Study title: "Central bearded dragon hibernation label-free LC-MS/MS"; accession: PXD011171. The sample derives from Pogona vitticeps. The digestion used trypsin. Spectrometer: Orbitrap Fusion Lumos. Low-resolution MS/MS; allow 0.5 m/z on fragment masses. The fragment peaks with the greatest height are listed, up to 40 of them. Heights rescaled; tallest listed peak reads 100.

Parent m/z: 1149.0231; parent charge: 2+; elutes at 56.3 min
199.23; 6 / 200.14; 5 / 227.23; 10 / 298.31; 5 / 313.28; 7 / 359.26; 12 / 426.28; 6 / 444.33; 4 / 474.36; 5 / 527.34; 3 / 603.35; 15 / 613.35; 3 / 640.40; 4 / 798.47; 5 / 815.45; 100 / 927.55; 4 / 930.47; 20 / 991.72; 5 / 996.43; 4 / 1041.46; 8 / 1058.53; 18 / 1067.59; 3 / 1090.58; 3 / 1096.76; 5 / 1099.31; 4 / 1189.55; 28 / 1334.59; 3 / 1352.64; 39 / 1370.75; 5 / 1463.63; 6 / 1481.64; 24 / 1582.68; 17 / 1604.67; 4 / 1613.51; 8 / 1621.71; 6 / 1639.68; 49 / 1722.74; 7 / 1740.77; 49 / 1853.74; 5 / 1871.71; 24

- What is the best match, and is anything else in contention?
  ILAQMTGTEYMQDPDEDALR (confidence 0.99)

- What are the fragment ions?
  a2 at 199.23; b2 at 227.23; b3 at 298.31; y3 at 359.26; b4 at 426.28; y4 at 474.36; y5 at 603.35; b6-H2O at 640.40; y7 at 815.45; b9-H2O at 927.55; y8 at 930.47; y9-NH3 at 1041.46; y9 at 1058.53; b10-H2O at 1090.58; y10 at 1189.55; y11-H2O at 1334.59; y11 at 1352.64; y12-H2O at 1463.63; y12 at 1481.64; y13 at 1582.68; y14-H2O at 1621.71; y14 at 1639.68; y15-H2O at 1722.74; y15 at 1740.77; y16-H2O at 1853.74; y16 at 1871.71

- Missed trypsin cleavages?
  There are none.

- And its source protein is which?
  LIM domain-binding protein 3 isoform X1 (LDB3, A0A6J0ULN4), residues 290 to 309.